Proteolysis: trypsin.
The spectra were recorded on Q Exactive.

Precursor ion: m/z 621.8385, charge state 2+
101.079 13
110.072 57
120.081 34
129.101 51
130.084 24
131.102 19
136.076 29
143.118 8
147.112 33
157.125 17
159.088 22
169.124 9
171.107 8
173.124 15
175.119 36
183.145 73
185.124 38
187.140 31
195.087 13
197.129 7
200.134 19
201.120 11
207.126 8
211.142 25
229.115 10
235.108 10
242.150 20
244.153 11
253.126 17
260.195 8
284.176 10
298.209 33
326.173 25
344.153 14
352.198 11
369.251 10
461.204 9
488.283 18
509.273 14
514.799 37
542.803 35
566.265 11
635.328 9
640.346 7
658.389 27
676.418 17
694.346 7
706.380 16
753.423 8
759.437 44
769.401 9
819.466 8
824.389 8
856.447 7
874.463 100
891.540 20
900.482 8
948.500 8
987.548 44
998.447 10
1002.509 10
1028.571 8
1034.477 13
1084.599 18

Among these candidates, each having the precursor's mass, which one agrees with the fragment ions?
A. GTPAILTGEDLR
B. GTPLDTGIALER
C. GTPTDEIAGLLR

It is B, GTPLDTGIALER. Matches among the b and y ions: 4 for A, 8 for B and 4 for C.

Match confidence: 0.99
Identified fragments:
mz,ion
175.12,y1+
242.15,internal GIA
326.17,internal PLD
488.28,y4+
542.80,y10++
658.39,y6+
759.44,y7+
856.45,y8-H2O+
874.46,y8+
987.55,y9+
1084.60,y10+